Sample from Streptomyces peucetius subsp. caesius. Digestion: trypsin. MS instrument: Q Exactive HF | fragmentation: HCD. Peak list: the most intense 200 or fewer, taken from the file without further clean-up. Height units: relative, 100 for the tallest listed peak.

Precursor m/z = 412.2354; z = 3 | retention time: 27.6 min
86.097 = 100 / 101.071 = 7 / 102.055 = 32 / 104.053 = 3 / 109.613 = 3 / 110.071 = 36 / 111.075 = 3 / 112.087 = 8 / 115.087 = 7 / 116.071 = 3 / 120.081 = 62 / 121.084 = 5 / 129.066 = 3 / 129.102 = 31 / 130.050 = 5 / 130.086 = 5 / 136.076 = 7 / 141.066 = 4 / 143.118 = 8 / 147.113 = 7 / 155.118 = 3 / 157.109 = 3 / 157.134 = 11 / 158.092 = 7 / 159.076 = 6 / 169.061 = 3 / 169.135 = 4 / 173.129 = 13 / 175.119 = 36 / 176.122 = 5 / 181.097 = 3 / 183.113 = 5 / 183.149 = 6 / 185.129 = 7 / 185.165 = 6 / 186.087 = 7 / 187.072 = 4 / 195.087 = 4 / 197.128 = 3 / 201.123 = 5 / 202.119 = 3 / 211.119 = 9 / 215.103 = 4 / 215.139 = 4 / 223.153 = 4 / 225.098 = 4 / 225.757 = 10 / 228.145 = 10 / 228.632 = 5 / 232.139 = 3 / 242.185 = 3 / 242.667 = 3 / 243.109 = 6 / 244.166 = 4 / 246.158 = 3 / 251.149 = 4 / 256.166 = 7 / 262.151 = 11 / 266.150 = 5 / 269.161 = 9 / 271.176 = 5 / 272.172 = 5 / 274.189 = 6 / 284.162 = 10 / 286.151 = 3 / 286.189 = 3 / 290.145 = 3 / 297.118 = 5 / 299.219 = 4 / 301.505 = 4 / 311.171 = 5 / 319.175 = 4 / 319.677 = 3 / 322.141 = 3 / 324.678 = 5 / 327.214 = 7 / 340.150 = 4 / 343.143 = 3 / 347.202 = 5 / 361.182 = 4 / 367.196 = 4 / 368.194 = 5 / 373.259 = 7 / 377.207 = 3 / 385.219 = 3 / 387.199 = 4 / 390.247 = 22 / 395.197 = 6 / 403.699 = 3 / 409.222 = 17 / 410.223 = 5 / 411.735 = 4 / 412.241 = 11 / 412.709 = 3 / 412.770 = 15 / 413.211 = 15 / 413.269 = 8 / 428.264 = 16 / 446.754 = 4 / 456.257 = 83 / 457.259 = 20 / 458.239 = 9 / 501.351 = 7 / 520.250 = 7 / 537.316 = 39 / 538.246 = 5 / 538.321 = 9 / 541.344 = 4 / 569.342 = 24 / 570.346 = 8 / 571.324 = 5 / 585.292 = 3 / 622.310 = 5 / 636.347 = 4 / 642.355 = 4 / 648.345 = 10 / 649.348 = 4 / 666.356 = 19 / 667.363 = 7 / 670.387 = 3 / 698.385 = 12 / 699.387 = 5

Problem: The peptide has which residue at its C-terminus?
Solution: Lysine (K)

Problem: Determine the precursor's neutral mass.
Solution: Subtract 1.00728 from the m/z and multiply the result by 3: 1233.684 Da.

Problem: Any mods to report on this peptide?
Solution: The answer is no.

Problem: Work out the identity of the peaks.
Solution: 147.113: y1, 390.247: y3, 537.316: y4, 269.161: y4++, 666.356: y5, 228.145: b2, 327.214: b3, 456.257: b4, 228.632: b4++, 569.342: b5, 698.385: b6, 129.102: y1-H2O, 130.086: y1-NH3, 286.189: y2-NH3, 648.345: y5-H2O, 324.678: y5-H2O++, 211.119: b2-NH3, 299.219: a3, 428.264: a4, 541.344: a5, 670.387: a6, 385.219: internal-RVE, 520.250: internal-EFSR, 86.097: imm(L/I), 102.055: imm(E), 112.087: imm(R-NH3), 120.081: imm(F), 121.084: imm(F) isotope, 457.259: b4 isotope, 538.321: y4 isotope, 570.346: b5 isotope, 649.348: y5-H2O isotope, 667.363: y5 isotope, 699.387: b6 isotope

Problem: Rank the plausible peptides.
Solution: ARVEIEFSRK
How sure: firm

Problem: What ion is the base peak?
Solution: Assignment for m/z 86.097: imm(L/I), i.e. the immonium ion of leucine or isoleucine.

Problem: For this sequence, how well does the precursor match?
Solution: Compared with the calculated m/z (412.2349), the error amounts to +1.1 ppm.